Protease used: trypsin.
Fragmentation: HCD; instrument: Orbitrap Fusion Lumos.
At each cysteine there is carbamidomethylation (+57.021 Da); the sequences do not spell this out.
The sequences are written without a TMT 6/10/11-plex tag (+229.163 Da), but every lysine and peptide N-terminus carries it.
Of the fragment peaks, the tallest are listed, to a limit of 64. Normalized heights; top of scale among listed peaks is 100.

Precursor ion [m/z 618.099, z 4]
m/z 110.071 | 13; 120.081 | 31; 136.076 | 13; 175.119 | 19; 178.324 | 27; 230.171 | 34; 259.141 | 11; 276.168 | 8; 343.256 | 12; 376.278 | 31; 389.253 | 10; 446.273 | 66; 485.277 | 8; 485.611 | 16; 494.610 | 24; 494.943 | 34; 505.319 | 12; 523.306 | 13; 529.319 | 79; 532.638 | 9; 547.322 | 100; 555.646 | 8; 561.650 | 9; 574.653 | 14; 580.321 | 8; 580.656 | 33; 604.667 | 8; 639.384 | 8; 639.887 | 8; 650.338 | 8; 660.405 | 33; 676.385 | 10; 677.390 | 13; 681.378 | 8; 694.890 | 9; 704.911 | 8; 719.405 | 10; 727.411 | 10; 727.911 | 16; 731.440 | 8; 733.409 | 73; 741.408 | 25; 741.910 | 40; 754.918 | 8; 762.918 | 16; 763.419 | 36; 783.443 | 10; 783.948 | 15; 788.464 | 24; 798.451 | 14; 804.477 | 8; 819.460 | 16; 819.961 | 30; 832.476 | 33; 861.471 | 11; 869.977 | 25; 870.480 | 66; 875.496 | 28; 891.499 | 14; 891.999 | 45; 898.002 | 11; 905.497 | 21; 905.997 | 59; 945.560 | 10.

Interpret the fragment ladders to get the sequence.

A precursor at m/z 618.099 with charge 4+ means a neutral mass of 2468.367 Da.

From the C-terminus, the y series, with water plus one proton (19.018) as its origin:
y1 175.119: +156.101 = R
y2 276.168: +101.049 = T
y3 389.253: +113.085 = L/I
y4 446.273: +57.020 = G
y5 547.322: +101.049 = T
y6 660.405: +113.083 = L/I
y7 731.440: +71.035 = A
y8 788.464: +57.024 = G
y9 875.496: +87.032 = S
MH+ minus the last y ion: 1593.88 = residues not identified by this step

b ladder as read from the N-terminus, with a proton (1.007) as the base:
b1 343.256: +342.249 = L/I with the terminal +229.16
b ion 529.319: +186.063 = a gap (could be W, or A + D, or E + G, in either order)
b ion 676.385: +147.066 = F
b ion 733.409: +57.024 = G
b ion 832.476: +99.067 = V
b ion 945.560: +113.084 = L/I

Across the two ladders, b 945.560 to the complement of y 875.496: 649.33 = residues not identified by this step

Together the steps give L(186.063 Da)FGVL(649.33 Da)SGALTGLTR, with each open stretch written as its mass. Each L may be isoleucine.

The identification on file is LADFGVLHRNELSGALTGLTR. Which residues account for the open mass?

186.063 = AD (calculated 186.064)
649.33 = HRNEL (calculated 649.330)
The peptide's calculated mass is 2468.370 Da.

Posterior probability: 99%
Annotation:
mz,ion
547.322,y5
529.319,b3
733.409,b5
446.273,y4
741.910,b11^2 iso1
230.171,whole tag
494.943,b11^3 iso1
832.476,b6
660.405,y6
120.081,F immonium
819.961,y15^2 iso1
875.496,y9
869.977,b14^2
741.408,b11^2
494.610,b11^3
788.464,y8
905.497,b15^2
175.119,y1
762.918,y14^2
819.460,y15^2
110.071,H immonium
343.256,b1
259.141,y2-NH3
861.471,b14-NH3^2
676.385,b4
945.560,b7
389.253,y3
580.321,b14^3
731.440,y7
276.168,y2